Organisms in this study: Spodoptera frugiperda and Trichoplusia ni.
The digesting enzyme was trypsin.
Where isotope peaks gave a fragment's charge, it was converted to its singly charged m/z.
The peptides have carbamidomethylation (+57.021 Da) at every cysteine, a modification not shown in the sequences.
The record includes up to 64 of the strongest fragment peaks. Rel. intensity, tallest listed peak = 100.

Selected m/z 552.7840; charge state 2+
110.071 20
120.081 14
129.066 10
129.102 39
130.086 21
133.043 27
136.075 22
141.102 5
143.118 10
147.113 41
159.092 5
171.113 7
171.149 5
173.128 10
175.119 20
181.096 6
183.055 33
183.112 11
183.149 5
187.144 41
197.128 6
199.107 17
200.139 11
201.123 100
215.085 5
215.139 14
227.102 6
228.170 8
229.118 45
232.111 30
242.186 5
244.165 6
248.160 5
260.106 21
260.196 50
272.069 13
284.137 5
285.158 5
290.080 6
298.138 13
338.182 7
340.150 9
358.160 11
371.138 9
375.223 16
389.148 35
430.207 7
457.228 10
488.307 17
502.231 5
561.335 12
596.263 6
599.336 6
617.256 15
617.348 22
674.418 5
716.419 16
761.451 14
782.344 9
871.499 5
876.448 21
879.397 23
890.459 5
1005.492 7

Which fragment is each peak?
147.11	y_1
260.20	y_2
375.22	y_3
488.31	y_4
617.35	y_5
716.42	y_6
876.45	y_7
1005.49	y_8
229.12	b_2
389.15	b_3
617.26	b_5
129.10	y_1-H2O
130.09	y_1-NH3
242.19	y_2-H2O
599.34	y_5-H2O
371.14	b_3-H2O
201.12	a_2
232.11	int CV-CO
260.11	int CV
272.07	int EC-H2O
290.08	int EC
340.15	int ELD-H2O
358.16	int ELD
457.23	int VELD
502.23	int CVEL
133.04	Imm-C(cam)

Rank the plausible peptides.
VECVELDIK (high, 99%)

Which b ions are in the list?
b2, b3 and b5.

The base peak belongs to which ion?
m/z 201.123 corresponds to a_2, i.e. the first 2 residues (VE), charge 1+, minus CO.

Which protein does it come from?
Trifunctional purine biosynthetic protein adenosine-3 (LOC118268814, A0A9R0F2U1, Spodoptera frugiperda), residues 46 to 54 (other genes whose proteins hold it: 1).